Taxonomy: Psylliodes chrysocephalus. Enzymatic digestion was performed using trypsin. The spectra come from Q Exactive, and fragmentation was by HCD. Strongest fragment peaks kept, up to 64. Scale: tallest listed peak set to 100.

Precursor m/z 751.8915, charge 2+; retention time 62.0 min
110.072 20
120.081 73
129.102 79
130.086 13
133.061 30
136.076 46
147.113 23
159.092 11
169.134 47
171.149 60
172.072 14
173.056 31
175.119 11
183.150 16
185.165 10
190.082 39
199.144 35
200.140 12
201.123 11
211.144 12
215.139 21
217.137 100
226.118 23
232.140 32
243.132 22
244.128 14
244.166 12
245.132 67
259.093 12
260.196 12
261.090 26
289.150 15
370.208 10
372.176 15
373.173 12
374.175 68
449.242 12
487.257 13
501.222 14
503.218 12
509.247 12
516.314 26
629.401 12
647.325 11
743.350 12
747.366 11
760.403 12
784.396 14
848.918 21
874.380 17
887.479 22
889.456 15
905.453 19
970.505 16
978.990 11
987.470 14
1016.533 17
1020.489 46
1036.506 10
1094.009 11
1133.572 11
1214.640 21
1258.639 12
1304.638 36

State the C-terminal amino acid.
Residue: asparagine (N).

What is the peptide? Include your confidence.
IMELEEELKVVGN (confidence 99%)

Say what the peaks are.
y1+ 133.061, y2+ 190.082, y3+ 289.150, y5+ 516.314, y6+ 629.401, y8+ 887.479, y9+ 1016.533, y11+ 1258.639, b2+ 245.132, b3+ 374.175, b4+ 487.257, b7+ 874.380, b8+ 987.470, b10+ 1214.640, y2-H2O+ 172.072, y2-NH3+ 173.056, y4-H2O+ 370.208, a2+ 217.137, int. ELE 372.176, int. ELEE 501.222, int. MELE 503.218

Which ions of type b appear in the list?
b2, b3, b4, b7, b8 and b10.

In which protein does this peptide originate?
Tropomyosin (PSYICH_LOCUS13360, A0A9P0GJV2), residues 190 to 202.

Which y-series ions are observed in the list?
y1, y2, y3, y5, y6, y8, y9 and y11.